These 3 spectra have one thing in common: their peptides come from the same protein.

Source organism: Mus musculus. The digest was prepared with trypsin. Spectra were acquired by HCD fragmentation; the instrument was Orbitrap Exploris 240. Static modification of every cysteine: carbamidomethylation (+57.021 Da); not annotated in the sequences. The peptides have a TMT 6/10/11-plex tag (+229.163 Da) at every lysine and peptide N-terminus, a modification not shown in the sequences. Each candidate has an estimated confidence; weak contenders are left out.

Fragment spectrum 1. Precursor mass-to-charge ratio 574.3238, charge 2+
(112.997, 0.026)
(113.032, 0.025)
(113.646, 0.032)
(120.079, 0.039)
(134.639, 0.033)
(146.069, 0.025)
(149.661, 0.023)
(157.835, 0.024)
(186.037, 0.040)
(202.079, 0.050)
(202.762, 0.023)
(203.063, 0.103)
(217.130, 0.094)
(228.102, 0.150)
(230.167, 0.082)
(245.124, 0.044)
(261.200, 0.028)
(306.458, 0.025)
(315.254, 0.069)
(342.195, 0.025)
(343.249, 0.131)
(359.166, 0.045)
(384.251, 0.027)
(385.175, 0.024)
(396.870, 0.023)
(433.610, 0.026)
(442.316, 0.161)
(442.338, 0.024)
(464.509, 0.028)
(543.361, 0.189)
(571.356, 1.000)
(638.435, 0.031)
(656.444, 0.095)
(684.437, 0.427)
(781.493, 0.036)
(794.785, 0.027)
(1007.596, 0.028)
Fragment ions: 343.249 [b1] | 442.316 [b2] | 571.356 [b3] | 684.437 [b4] | 781.493 [b5] | 202.079 [y2-H2O] | 203.063 [y2-NH3] | 315.254 [a1] | 543.361 [a3] | 656.444 [a4] | 217.130 [internal PF-CO] | 245.124 [internal PF] | 342.195 [internal VEI] | 359.166 [internal PFN] | 120.079 [imm(F)] | 230.167 [intact tag]
Possible sequences:
1) IVEIPFNS	probable

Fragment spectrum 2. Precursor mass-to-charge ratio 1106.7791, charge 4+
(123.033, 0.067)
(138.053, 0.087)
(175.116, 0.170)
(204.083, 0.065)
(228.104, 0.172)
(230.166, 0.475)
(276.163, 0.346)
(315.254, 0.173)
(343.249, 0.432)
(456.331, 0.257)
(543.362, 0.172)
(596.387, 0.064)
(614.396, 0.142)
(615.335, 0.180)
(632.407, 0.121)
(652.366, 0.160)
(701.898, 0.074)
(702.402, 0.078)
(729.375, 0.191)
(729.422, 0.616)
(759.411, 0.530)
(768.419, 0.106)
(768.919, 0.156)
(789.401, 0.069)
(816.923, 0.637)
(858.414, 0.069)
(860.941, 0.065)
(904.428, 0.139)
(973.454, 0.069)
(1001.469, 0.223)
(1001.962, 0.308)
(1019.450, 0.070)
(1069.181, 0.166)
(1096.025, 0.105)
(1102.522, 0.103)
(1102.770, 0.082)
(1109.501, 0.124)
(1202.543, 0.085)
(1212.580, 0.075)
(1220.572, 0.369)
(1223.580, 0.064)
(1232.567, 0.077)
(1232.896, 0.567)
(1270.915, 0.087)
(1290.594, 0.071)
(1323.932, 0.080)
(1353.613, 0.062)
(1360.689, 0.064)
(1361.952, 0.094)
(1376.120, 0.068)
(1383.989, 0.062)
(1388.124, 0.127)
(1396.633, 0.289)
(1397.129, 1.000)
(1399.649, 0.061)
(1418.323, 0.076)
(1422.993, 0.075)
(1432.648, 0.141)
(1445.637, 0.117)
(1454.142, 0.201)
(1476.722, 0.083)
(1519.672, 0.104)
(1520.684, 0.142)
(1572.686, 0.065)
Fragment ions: 175.116 [y1] | 276.163 [y2] | 615.335 [y5] | 729.375 [y6] | 858.414 [y7] | 1220.572 [y10] | 1432.648 [y12] | 1519.672 [y13] | 1001.469 [y17++] | 1109.501 [y19++] | 1202.543 [y21++] | 1396.633 [y25++] | 1454.142 [y26++] | 1232.567 [y31+++] | 1270.915 [y32+++] | 343.249 [b1] | 456.331 [b2] | 543.362 [b3] | 614.396 [b4] | 729.422 [b5] | 652.366 [b8++] | 701.898 [b9++] | 759.411 [b10++] | 816.923 [b11++] | 1388.124 [y25-NH3++] | 1445.637 [y26-NH3++] | 596.387 [b4-H2O] | 315.254 [a1] | 1102.522 [precursor-NH3++++] | 230.166 [intact tag] | 702.402 [b9++ isotope] | 1001.962 [y17++ isotope] | 1102.770 [precursor-NH3++++ isotope] | 1520.684 [y13 isotope]
Possible sequences:
1) IISAN(deam)GCKVDN(deam)SSLTGESEPQTRSPDFTNENPLETR	secure

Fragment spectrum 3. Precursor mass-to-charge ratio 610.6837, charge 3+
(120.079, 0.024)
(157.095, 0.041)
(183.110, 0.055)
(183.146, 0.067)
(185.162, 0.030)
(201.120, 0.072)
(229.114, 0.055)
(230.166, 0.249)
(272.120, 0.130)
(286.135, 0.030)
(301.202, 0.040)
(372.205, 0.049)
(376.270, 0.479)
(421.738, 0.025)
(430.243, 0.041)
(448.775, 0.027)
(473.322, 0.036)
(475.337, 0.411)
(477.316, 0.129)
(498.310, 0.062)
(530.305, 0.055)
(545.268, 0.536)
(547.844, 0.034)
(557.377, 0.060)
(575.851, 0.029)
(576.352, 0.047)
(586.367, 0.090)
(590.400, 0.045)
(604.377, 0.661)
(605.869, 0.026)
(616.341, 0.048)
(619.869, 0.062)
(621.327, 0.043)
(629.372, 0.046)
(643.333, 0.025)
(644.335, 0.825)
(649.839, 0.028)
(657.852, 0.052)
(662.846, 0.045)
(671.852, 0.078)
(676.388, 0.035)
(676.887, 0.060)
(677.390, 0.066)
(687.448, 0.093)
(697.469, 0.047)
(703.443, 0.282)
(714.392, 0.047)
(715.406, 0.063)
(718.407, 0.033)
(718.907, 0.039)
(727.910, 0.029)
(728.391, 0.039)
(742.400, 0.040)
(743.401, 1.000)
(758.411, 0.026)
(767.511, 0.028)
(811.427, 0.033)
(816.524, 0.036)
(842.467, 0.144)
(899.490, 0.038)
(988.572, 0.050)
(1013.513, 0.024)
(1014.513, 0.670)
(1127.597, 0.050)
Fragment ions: 376.270 [y1] | 475.337 [y2] | 604.377 [y3] | 703.443 [y4] | 816.524 [y5] | 988.572 [y7] | 301.202 [b1] | 430.243 [b2] | 545.268 [b3] | 644.335 [b4] | 743.401 [b5] | 842.467 [b6] | 899.490 [b7] | 1014.513 [b8] | 1127.597 [b9] | 586.367 [y3-H2O] | 616.341 [a4] | 715.406 [a5] | 157.095 [internal VG] | 201.120 [internal DL-CO] | 229.114 [internal DL] | 272.120 [internal VGD] | 286.135 [internal GDL] | 230.166 [intact tag]
Possible sequences:
1) AEDVVVGDLVEVK	secure

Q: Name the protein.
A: Sodium/potassium-transporting ATPase subunit alpha-1 (Atp1a1, Q8VDN2).

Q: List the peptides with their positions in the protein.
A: AEDVVVGDLVEVK (182-194), IISANGCKVDNSSLTGESEPQTRSPDFTNENPLETR (205-240), IVEIPFNS (477-484).

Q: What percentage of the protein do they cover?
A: 6% coverage, from 57 of 1023 residues.